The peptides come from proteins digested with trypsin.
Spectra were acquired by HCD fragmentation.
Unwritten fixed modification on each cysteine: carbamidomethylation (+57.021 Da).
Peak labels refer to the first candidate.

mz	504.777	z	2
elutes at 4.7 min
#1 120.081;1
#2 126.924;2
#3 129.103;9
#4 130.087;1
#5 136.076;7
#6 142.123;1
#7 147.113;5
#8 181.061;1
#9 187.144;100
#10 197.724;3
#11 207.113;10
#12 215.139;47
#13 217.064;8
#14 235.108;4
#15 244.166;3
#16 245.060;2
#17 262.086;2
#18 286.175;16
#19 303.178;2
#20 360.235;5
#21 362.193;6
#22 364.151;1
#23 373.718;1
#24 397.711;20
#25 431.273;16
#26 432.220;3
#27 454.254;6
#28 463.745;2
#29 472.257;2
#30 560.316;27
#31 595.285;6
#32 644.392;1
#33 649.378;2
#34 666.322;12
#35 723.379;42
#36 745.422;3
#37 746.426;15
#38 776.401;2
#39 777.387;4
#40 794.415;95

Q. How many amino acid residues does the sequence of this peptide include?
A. It has 9 residues.

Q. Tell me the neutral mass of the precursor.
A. (m/z − 1.00728) × 2 = 1007.539 Da.

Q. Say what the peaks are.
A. y1 +K = 147.11 | y3 +GR = 360.24 | y4 +A = 431.27 | y5 +E = 560.32 | y6 +Y = 723.38 | y6(2+) = 362.19 | y7 +A = 794.42 | y7(2+) = 397.71 | y8(2+) +L = 454.25 | b2 +TL = 215.14 | b3 +A = 286.18 | y1-18 = 129.10 | y1-17 = 130.09 | y7-18 = 776.40 | y7-17 = 777.39 | a2 = 187.14 | int. AY-28 = 207.11 | int. AY = 235.11 | int. AYE = 364.15 | immonium Y = 136.08

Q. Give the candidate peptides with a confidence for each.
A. TLAYEAGRK [very strong, 99%]

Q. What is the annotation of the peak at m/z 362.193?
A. The peak at m/z 362.193 is assigned to y6(2+), which represents the last 6 residues (YEAGRK), charge 2+.

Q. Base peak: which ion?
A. The signal at m/z 187.144 corresponds to a2, namely the first 2 residues (TL), charge 1+, minus CO.